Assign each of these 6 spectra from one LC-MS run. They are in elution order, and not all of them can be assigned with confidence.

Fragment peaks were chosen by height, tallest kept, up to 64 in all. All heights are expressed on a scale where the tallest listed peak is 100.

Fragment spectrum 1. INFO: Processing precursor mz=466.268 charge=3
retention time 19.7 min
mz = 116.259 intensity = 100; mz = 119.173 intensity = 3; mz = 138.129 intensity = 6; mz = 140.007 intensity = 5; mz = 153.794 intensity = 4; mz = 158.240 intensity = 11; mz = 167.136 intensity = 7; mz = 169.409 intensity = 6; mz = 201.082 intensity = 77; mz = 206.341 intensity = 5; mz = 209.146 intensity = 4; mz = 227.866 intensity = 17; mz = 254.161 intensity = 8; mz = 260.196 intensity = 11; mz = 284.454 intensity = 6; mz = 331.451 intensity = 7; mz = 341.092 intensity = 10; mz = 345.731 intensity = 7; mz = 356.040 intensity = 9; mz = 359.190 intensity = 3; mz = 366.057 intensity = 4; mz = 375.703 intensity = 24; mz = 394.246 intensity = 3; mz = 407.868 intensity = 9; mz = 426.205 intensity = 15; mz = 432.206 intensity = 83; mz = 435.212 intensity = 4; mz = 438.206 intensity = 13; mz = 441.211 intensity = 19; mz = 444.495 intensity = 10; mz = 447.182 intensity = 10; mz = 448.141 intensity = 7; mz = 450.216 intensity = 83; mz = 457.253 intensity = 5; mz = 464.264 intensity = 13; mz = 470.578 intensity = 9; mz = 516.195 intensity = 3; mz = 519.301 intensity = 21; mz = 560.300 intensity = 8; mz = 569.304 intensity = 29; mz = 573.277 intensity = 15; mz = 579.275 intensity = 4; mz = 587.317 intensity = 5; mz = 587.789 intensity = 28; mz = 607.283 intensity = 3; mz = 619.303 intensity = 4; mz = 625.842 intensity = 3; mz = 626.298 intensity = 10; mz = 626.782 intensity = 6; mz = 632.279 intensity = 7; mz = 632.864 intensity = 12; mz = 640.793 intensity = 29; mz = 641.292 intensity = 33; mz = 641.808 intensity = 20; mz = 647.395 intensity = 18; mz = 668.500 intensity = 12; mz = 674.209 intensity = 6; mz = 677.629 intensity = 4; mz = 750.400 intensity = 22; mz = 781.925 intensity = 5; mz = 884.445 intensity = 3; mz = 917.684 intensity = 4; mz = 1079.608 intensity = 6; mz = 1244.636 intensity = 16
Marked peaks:
260.196  y2
750.400  y6
375.703  y6++
254.161  b2
519.301  b5
647.395  b6
569.304  b10++
625.842  b11++
560.300  b10-H2O++
Best hit: RPPPAKPYTEIK [0.50]

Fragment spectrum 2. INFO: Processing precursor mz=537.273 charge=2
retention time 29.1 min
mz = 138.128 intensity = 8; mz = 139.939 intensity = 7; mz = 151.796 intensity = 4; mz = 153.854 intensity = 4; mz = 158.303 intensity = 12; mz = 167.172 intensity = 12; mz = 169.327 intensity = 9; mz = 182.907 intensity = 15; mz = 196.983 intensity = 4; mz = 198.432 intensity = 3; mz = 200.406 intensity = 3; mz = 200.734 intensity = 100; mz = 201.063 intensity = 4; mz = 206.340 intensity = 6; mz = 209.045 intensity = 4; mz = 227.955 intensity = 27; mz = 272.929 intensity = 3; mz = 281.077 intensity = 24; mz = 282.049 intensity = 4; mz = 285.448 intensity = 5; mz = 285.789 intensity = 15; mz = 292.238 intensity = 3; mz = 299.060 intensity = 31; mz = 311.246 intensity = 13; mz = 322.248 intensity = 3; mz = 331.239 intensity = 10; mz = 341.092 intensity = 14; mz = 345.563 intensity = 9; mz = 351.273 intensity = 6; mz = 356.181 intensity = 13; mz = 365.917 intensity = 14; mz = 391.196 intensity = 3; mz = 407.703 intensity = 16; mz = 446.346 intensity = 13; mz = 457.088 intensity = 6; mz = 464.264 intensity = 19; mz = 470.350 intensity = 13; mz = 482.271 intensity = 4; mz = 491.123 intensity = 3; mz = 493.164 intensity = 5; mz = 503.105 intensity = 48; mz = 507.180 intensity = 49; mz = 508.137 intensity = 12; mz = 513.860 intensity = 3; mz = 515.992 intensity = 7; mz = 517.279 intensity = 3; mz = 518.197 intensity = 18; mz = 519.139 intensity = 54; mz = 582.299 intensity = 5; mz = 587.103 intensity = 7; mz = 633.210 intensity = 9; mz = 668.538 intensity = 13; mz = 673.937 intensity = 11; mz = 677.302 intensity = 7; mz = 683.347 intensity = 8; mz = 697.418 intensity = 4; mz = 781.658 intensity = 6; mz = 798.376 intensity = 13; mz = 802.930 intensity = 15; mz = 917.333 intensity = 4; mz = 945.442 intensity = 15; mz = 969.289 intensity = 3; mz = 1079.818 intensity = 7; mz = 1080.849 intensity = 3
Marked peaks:
582.299  y4
683.347  y5
798.376  y6
945.442  y7
391.196  b3
Best hit: KFDTPFYR [0.70]

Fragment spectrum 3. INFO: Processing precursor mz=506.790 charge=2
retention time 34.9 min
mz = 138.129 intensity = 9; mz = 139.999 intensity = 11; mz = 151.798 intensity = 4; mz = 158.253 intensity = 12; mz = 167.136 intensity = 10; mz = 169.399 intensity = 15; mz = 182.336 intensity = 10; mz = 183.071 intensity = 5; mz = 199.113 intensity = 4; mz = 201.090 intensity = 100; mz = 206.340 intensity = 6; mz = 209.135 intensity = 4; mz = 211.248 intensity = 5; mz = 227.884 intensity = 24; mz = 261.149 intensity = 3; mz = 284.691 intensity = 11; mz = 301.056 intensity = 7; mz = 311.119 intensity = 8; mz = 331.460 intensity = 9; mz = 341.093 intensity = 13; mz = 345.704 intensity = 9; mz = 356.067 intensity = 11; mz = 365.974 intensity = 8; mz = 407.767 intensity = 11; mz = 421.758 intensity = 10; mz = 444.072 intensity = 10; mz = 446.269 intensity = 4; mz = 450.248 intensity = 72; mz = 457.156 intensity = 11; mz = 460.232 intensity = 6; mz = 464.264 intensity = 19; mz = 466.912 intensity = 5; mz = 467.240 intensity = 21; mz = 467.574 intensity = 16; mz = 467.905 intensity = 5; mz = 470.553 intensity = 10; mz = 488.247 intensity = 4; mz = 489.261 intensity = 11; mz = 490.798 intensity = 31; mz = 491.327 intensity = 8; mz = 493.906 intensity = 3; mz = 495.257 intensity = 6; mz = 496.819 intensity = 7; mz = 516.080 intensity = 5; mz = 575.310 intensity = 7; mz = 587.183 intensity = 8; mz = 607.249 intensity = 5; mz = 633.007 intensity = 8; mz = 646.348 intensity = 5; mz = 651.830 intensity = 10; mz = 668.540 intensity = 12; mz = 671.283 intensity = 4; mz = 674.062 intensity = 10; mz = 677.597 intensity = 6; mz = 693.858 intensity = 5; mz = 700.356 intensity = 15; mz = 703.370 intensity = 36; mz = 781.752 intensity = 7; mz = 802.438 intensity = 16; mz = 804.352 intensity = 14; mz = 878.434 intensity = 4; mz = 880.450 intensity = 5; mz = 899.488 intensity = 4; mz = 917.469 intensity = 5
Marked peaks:
446.269  y4
575.310  y5
646.348  y6
703.370  y7
802.438  y8
899.488  y9
450.248  y9++
Best hit: IPVGAETLGR [0.95]
Share of listed intensity explained: 19% | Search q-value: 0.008 | Order not shown by the fragments: T7-R10

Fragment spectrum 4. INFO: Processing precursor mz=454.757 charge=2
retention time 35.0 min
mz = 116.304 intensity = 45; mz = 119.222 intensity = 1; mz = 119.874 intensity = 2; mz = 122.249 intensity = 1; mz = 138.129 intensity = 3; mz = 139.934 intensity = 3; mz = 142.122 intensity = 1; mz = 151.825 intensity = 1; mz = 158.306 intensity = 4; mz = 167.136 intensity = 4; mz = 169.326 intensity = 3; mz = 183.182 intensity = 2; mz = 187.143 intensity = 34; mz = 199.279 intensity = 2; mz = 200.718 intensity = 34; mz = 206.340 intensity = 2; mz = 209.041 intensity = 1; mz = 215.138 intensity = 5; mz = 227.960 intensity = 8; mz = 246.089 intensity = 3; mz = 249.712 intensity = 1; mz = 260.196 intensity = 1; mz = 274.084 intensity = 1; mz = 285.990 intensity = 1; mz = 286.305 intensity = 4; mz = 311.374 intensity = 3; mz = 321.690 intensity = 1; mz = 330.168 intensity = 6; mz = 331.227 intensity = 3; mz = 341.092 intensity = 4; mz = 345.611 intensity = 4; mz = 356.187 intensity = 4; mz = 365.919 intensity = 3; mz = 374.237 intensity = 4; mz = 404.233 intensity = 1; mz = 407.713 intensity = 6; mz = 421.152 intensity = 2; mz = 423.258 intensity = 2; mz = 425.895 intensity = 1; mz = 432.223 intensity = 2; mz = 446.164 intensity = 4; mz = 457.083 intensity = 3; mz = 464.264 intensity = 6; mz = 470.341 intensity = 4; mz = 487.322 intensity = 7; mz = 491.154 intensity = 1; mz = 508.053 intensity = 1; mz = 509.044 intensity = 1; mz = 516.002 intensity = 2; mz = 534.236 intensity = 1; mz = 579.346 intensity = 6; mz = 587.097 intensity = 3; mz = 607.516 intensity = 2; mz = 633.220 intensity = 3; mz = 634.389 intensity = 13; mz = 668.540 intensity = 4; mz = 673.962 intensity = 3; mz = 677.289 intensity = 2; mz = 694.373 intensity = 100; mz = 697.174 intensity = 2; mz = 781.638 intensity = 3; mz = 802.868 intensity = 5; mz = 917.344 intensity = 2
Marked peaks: no ion series assigned
Best hit: unassigned

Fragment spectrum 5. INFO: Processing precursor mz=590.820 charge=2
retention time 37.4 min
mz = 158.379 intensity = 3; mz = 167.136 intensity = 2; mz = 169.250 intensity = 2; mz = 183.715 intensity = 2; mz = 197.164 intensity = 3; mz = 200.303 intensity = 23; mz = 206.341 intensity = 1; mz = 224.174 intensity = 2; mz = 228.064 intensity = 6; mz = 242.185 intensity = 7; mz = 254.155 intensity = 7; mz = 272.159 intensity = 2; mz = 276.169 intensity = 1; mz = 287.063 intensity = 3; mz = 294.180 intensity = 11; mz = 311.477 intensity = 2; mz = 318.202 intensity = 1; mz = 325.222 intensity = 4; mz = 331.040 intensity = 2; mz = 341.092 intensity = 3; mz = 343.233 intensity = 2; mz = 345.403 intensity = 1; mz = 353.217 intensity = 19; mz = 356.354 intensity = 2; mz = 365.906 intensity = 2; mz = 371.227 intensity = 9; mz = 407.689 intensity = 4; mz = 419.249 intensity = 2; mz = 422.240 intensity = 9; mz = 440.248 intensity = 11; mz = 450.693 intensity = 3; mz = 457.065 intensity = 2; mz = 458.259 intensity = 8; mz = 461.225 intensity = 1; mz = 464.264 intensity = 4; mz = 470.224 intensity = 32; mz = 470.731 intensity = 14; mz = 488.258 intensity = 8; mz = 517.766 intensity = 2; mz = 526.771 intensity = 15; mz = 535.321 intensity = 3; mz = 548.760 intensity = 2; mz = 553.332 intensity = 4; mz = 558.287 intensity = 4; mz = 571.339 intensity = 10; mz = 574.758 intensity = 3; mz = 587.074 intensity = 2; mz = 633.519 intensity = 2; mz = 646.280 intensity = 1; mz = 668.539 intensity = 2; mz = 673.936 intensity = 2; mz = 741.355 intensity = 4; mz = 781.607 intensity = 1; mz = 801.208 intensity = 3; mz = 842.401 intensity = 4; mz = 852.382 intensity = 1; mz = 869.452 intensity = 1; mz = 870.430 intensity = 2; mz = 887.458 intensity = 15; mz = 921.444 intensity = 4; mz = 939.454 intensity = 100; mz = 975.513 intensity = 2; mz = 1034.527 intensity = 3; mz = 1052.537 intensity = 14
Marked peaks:
294.180  y2
741.355  y6
842.401  y7
939.454  y8
1052.537  y9
526.771  y9++
242.185  b2
887.458  b8
1034.527  b9
517.766  b9++
276.169  y2-H2O
921.444  y8-H2O
461.225  y8-H2O++
224.174  b2-H2O
869.452  b8-H2O
870.430  b8-NH3
646.280  PTGNFE internal
Best hit: KLPTGNFEFK [0.95]
Share of listed intensity explained: 44% | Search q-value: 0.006 | Order not shown by the fragments: G5-E8

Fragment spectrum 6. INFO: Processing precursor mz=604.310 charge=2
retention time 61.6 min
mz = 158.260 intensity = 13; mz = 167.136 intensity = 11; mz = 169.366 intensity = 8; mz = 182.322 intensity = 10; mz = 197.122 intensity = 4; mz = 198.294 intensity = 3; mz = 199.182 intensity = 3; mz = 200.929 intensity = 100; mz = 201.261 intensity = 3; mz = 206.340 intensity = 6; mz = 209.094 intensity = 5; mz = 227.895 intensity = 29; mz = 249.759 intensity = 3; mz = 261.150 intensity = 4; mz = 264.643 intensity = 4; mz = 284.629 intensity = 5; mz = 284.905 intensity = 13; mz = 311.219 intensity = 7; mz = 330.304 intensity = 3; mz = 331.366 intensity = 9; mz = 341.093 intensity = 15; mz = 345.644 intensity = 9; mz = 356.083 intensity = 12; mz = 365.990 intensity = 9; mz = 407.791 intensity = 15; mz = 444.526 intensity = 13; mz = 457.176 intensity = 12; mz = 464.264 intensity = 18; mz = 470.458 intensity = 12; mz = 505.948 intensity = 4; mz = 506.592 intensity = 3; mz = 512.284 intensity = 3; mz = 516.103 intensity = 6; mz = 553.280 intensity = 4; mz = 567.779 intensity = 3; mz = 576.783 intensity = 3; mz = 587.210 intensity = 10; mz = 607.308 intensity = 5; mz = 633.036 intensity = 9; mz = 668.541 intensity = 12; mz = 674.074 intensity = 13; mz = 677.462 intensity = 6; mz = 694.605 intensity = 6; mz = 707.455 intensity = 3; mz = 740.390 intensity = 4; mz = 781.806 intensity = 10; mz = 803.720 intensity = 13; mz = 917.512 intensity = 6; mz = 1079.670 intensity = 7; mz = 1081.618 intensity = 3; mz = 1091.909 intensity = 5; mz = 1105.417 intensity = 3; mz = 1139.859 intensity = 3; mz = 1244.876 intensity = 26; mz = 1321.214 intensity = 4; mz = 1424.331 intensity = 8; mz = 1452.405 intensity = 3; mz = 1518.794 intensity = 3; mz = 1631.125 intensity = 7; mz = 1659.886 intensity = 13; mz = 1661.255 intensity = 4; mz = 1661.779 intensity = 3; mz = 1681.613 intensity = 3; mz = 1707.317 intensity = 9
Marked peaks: no ion series assigned
Best hit: none found

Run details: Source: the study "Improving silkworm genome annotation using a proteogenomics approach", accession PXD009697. The sample was prepared from Bombyx mori. Proteogenomic reannotation of the silkworm genome using about 9.8 million mass spectra pooled from earlier proteomics analyses of many silkworm tissues (silk glands, gonads, head, brain, endocrine glands, hemolymph, fat body, embryo) of domestic silkworm and posterior silk gland of wild silkworm. Spectra were searched to find new genes, splice variants and corrected gene models. Protein cleavage by trypsin. Spectrometer: LTQ Orbitrap.